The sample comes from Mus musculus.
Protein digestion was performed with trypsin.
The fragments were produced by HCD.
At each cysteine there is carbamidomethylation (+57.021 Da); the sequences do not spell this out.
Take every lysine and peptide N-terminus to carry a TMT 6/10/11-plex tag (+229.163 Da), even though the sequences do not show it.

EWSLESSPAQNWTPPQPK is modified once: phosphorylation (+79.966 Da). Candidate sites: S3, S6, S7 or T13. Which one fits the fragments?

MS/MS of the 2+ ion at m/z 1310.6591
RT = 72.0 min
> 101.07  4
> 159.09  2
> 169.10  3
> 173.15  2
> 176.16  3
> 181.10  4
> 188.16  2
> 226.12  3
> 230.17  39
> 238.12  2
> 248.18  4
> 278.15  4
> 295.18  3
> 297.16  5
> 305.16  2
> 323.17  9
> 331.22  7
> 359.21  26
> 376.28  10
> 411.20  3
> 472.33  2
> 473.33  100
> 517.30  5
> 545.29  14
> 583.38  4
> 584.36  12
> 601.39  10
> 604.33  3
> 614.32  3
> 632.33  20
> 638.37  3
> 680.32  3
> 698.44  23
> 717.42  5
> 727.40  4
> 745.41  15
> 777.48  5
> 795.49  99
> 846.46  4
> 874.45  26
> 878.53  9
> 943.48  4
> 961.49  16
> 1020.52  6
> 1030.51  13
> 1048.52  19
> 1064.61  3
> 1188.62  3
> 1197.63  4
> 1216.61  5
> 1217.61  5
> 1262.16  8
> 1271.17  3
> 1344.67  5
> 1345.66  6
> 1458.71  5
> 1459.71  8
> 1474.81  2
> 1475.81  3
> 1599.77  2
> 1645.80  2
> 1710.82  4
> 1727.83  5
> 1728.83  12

The site of modification is T13; the peptide is EWSLESSPAQNWT[+79.9663]PPQPK. The evidence from b7+ at 1048.52, b10+ at 1344.67 and b11+ at 1458.71 fits T13 and not S7. There is a fit between b6+ at 961.49, b7+ at 1048.52 and b11+ at 1458.71 and T13, and none between b6+ at 961.49, b7+ at 1048.52 and b11+ at 1458.71 and S6. Judged by b3+ at 632.33, b5+ at 874.45 and b7+ at 1048.52, the fit is to T13 and not to S3.

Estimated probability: 0.99
Assigned peaks: Q immonium 101.07, W immonium 159.09, int PA 169.10, int PQ 226.12, intact tag 230.17, int PAQ 297.16, int PPQ 323.17, a1+ 331.22, b1+ 359.21, y1+ 376.28, int PAQN 411.20, y2+ 473.33, a2+ 517.30, b2+ 545.29, y3-H2O+ 583.38, y3-NH3+ 584.36, y3+ 601.39, a3+ 604.33, b3-H2O+ 614.32, b3+ 632.33, y4+ 698.44, a4+ 717.42, b4-H2O+ 727.40, b4+ 745.41, y5+ 795.49, a5+ 846.46, b5+ 874.45, y6-H3PO4+ 878.53, b6-H2O+ 943.48, b6+ 961.49, a7+ 1020.52, b7-H2O+ 1030.51, b7+ 1048.52, y7-H3PO4+ 1064.61, a9+ 1188.62, b9+ 1216.61, b9+ isotope 1217.61, b10+ 1344.67, b10+ isotope 1345.66, b11+ 1458.71, b11+ isotope 1459.71, y11-H3PO4+ 1474.81, y11-H3PO4+ isotope 1475.81, b13-H3PO4+ 1727.83, y13-H2O+ 1728.83